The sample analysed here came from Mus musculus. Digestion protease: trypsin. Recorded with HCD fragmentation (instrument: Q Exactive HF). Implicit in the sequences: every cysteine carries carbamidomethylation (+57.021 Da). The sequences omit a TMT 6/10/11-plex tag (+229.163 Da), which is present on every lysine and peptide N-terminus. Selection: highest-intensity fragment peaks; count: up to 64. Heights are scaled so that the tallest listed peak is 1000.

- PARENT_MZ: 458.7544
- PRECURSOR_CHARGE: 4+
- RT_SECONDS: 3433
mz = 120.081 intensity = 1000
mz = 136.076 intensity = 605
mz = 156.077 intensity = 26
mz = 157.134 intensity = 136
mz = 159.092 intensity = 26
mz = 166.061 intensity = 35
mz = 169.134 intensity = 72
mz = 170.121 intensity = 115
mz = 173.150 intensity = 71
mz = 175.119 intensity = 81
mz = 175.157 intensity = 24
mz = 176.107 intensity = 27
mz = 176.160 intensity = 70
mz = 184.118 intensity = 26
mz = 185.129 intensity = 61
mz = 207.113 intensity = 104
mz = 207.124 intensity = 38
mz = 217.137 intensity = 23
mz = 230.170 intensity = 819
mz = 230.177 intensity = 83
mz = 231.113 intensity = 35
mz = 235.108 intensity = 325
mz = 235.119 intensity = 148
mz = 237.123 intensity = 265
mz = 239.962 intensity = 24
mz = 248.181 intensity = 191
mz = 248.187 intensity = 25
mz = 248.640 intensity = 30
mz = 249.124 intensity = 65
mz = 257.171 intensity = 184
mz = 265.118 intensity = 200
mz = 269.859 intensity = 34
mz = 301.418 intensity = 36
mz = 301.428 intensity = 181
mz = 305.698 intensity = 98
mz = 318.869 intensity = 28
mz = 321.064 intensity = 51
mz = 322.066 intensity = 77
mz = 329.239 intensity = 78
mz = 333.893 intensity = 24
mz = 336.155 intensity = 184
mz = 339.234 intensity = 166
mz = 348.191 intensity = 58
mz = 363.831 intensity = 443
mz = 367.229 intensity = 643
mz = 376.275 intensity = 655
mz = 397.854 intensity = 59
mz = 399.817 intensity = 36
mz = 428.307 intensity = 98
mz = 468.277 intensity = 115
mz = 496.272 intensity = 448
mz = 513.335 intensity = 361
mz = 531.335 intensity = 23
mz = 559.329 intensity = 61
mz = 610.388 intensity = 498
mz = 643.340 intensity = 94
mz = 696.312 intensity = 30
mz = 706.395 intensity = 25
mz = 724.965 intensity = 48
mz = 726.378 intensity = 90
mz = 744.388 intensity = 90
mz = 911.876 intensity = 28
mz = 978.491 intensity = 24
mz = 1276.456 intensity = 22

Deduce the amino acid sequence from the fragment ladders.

With a charge of 4+, the precursor at m/z 458.7544 amounts to 1830.988 Da as a neutral molecule.

y ions in order from the C-terminus, measured from water plus a proton (19.018):
y1 376.275: +357.257 = K(+229.16)
y2 513.335: +137.060 = H
y3 610.388: +97.053 = P
Difference between MH+ and the last y ion: 1221.61 = a stretch that the mass alone does not identify

b series, read from the N-terminus, beginning at a proton (1.007):
b1 367.229: +366.222 = H with the terminal +229.16
b2 496.272: +129.043 = E
b3 643.340: +147.068 = F
b4 744.388: +101.048 = T
b6 978.491: +234.103 = possibly A + Y, or F + S, or H + P

Joining the ladders at b 978.491 and y 610.388: 244.12 = possibly F + P, or L/I + M

That gives HEFT[234.103 Da][244.12 Da]PHK; these steps do not settle the rest.

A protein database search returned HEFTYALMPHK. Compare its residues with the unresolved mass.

YA accounts for the 234.103 gap (calc. 234.100).
LM accounts for the 244.12 gap (calc. 244.125).
Calculated mass 1830.986 Da; observed 1830.988 Da.

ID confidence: near certain
Labelled peaks:
y1: 376.28
y2: 513.34
y2++: 257.17
y3: 610.39
y3++: 305.70
b1: 367.23
b1++: 184.12
b2: 496.27
b2++: 248.64
b3: 643.34
b4: 744.39
b6: 978.49
b4-H2O: 726.38
a1: 339.23
a2: 468.28
internal-AL-CO: 157.13
internal-AL: 185.13
internal-YA-CO: 207.11
internal-PH-CO: 207.12
internal-FT-H2O: 231.11
internal-YA: 235.11
internal-PH: 235.12
internal-TY-CO: 237.12
internal-FT: 249.12
internal-TY: 265.12
internal-TYA: 336.16
internal-YAL: 348.19
immonium F: 120.08
immonium Y: 136.08
cleaved tag: 230.17